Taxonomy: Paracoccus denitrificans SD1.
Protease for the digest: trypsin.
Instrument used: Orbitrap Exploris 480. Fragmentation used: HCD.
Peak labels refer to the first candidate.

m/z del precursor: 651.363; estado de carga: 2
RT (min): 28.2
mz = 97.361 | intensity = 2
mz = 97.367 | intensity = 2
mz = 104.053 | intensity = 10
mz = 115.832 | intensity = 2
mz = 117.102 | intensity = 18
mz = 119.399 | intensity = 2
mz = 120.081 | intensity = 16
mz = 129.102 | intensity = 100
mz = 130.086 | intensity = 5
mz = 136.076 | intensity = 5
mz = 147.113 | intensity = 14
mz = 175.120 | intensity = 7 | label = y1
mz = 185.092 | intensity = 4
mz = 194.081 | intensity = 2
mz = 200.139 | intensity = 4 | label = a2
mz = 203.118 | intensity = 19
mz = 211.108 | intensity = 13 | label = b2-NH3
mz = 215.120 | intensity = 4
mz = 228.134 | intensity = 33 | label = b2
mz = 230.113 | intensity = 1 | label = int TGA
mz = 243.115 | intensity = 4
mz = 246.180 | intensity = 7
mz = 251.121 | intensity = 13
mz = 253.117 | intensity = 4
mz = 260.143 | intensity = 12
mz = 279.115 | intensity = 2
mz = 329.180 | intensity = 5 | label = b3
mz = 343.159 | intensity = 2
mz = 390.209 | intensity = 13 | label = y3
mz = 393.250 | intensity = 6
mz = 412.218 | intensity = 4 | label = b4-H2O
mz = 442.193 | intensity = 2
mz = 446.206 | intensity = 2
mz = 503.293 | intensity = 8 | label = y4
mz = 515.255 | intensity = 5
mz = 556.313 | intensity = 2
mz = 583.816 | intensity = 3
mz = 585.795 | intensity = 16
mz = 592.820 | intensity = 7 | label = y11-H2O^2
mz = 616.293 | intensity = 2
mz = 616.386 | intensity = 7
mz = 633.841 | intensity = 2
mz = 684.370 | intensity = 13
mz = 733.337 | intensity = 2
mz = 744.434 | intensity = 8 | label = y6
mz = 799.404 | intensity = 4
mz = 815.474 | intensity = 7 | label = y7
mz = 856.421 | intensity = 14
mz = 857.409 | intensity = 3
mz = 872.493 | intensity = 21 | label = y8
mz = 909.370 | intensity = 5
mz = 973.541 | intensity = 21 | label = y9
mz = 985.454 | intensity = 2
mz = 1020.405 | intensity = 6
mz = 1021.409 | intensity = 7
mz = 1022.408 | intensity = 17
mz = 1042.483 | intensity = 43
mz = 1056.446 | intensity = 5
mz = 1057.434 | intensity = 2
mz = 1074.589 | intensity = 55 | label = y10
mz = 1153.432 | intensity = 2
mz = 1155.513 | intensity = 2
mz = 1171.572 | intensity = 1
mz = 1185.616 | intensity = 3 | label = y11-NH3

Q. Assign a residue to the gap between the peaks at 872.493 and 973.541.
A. The step is 101.048; threonine (T) has residue mass 101.048 and matches it.

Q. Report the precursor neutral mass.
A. The m/z less the proton mass (1.00728), all multiplied by 2, is 1300.711 Da.

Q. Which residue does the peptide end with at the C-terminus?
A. Arginine, i.e. R.

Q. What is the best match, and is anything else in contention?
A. VQTTGAQIISQR
Assignment confidence: near certain

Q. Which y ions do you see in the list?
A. y1, y3, y4, y6, y7, y8, y9 and y10.

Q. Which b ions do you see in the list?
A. b2 and b3.